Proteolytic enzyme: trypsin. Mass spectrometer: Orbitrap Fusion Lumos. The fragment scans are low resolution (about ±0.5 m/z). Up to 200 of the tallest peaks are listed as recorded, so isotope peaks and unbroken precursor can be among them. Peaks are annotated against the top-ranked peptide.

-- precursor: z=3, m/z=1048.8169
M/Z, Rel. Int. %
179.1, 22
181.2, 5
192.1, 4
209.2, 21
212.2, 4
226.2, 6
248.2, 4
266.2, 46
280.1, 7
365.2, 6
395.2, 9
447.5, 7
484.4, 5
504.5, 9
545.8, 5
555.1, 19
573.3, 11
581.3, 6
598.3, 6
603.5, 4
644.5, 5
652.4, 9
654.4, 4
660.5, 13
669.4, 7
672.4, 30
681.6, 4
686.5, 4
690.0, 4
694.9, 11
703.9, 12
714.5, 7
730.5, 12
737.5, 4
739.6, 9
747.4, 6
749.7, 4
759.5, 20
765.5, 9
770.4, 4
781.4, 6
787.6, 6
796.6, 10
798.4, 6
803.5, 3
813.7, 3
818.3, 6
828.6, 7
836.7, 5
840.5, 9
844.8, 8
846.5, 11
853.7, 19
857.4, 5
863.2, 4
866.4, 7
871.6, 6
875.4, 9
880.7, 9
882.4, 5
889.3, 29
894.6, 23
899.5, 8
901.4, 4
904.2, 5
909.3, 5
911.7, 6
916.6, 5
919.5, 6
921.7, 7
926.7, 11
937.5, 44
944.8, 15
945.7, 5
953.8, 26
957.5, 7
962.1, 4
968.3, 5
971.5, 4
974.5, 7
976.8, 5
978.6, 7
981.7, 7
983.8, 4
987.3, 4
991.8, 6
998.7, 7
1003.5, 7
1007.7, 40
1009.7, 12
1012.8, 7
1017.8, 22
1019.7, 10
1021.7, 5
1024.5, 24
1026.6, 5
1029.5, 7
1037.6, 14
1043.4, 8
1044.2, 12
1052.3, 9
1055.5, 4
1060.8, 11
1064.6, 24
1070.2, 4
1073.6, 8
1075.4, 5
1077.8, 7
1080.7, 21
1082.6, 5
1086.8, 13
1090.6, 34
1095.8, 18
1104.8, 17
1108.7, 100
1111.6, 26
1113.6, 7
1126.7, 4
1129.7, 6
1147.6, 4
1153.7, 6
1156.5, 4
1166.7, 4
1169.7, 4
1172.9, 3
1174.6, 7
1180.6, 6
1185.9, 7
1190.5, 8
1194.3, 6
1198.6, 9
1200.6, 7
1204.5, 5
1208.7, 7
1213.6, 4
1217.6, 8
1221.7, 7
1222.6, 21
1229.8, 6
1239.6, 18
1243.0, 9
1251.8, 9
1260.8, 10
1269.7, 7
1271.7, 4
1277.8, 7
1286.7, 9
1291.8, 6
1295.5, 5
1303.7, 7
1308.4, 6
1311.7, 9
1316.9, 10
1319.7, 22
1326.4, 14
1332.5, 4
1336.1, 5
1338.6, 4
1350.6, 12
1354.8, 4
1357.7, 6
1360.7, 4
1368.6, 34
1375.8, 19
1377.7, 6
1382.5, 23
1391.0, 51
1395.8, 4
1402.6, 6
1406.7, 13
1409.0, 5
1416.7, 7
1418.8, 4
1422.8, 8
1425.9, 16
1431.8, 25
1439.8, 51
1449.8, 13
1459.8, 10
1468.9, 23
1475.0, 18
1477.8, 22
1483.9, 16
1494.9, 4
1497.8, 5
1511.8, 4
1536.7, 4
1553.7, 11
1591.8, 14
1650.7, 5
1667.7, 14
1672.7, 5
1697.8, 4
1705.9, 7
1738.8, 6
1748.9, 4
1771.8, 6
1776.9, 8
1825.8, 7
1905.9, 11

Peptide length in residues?
It has 29 residues.

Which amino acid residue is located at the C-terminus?
Cysteine, written C.

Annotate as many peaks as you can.
179.1 y1 | 266.2 y2 | 365.2 y3 | 840.5 y7 | 937.5 y8 | 1024.5 y9 | 1111.6 y10 | 1239.6 y11 | 1368.6 y12 | 1439.8 y13 | 1553.7 y14 | 1667.7 y15 | 1738.8 y16 | 1825.8 y17 | 1375.8 y25²⁺ | 1468.9 y27²⁺ | 209.2 b2 | 280.1 b3 | 395.2 b4 | 652.4 b6 | 765.5 b7 | 894.6 b8 | 1007.7 b9 | 504.5 b9²⁺ | 1108.7 b10 | 555.1 b10²⁺ | 1319.7 b12 | 660.5 b12²⁺ | 1406.7 b13 | 703.9 b13²⁺ | 1477.8 b14 | 739.6 b14²⁺ | 1591.8 b15 | 796.6 b15²⁺ | 1705.9 b16 | 853.7 b16²⁺ | 1776.9 b17 | 889.3 b17²⁺ | 1905.9 b18 | 953.8 b18²⁺ | 1017.8 b19²⁺ | 1104.8 b21²⁺ | 1260.8 b24²⁺ | 1326.4 b25²⁺ | 1391.0 b26²⁺ | 1483.9 b28²⁺ | 1222.6 y11-NH3 | 1350.6 y12-H2O | 1090.6 b10-H2O | 730.5 b14-H2O²⁺ | 1052.3 b20-H2O²⁺ | 1095.8 b21-H2O²⁺ | 1251.8 b24-H2O²⁺ | 1475.0 b28-H2O²⁺ | 181.2 a2 | 1080.7 a10 | 1459.8 b14-H2O or y27-H2O²⁺

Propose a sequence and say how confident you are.
AHADTRIELTPNSANNAEQSSPKSMEVSC(cam)
Probability correct: 99%

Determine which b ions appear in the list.
b2, b3, b4, b6, b7, b8, b9, b10, b12, b13, b14, b15, b16, b17, b18, b19, b21, b24, b25, b26 and b28.

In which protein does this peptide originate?
Protein NDRG1 isoform X1 (NDRG1, A0ABM5GCS0), residues 387 to 415.